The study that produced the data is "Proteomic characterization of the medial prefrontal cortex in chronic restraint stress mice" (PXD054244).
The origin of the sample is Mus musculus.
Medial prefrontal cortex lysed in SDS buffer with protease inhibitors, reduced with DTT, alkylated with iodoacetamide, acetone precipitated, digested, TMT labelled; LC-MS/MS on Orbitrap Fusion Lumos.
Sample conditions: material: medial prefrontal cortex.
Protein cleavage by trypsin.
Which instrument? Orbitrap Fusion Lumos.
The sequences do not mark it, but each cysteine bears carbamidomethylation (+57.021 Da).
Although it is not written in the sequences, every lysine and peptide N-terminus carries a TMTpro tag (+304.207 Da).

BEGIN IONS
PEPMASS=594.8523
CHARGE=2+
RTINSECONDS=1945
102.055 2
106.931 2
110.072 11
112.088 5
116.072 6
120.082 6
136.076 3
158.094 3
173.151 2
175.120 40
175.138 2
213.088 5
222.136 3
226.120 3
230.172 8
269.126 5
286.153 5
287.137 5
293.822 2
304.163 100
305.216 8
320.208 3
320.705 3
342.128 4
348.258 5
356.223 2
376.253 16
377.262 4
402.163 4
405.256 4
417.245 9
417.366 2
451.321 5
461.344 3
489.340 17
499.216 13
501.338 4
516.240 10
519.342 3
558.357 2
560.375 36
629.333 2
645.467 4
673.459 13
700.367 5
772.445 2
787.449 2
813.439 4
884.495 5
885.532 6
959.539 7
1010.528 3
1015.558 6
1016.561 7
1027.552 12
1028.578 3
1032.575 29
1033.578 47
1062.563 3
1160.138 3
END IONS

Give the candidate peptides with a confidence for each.
AIAIPDER (prob. 0.99)

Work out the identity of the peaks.
304.163 y2+; 175.120 y1+; 560.375 b3+; 489.340 b2+; 376.253 b1+; 499.216 y4-NH3+; 673.459 b4+; 516.240 y4+; 305.216 whole tag; 885.532 b6+; 287.137 y2-NH3+; 348.258 a1+; 286.153 y2-H2O+; 700.367 y6+; 112.088 imm(R-NH3); 213.088 internal PD; 645.467 a4+; 402.163 y3-NH3+; 342.128 internal PDE; 813.439 y7+; 158.094 y1-NH3+; 461.344 a2+; 102.055 imm(E); 629.333 y5+